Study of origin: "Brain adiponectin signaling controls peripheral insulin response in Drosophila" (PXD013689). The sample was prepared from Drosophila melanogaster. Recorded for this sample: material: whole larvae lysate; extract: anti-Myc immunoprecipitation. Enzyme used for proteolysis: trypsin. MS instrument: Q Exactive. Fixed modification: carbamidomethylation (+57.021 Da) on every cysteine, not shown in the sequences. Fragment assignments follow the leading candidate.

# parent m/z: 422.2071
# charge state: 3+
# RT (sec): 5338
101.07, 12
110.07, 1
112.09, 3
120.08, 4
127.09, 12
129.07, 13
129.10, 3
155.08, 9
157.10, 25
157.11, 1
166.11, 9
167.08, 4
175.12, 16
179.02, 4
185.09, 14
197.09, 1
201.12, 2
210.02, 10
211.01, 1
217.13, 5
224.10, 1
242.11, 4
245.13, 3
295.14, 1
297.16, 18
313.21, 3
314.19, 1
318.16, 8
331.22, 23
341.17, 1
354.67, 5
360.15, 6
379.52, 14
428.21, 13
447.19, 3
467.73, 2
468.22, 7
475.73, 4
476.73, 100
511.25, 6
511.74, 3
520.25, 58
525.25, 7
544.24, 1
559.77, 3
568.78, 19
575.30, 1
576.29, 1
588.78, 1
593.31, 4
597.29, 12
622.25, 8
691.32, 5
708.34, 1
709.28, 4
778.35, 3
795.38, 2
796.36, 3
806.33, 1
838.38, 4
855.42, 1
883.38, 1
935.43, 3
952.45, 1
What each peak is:
175.12,y1 +R
331.22,y2 +R
166.11,y2^2+
593.31,y4 +FD
297.16,y4^2+
708.34,y5 +D
354.67,y5^2+
855.42,y6 +F
428.21,y6^2+
476.73,y7^2+ +P
520.25,y8^2+ +S
568.78,y9^2+ +P
379.52,y9^3+
597.29,y10^2+ +G
129.07,b2 +AG
157.11,y1-H2O
313.21,y2-H2O
314.19,y2-NH3
575.30,y4-H2O
576.29,y4-NH3
691.32,y5-NH3
838.38,y6-NH3
935.43,y7-NH3
467.73,y7-H2O^2+
468.22,y7-NH3^2+
511.25,y8-H2O^2+
511.74,y8-NH3^2+
559.77,y9-H2O^2+
588.78,y10-NH3^2+
295.14,b4-H2O
101.07,a2
127.09,internal-GP-CO
155.08,internal-GP
157.10,internal-PS-CO
167.08,internal-PS-H2O
185.09,internal-PS
217.13,internal-PF-CO
224.10,internal-GPS-H2O
242.11,internal-GPS
245.13,internal-PF
360.15,internal-PFD
447.19,internal-SPFD
544.24,internal-PSPFD
622.25,internal-PFDFD
778.35,internal-PFDFDR
112.09,Imm-R-NH3
120.08,Imm-F
Top candidate: AGPSPFDFDRR (near certain, 99%)
Modifications: none | Mass error: -0.1 ppm | Explained intensity: 89% | Backbone bonds with an ion: 9 of 10 | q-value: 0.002 | Peptide ends: one end was not made by the enzyme | Order not fixed by the main ion series: F8-D9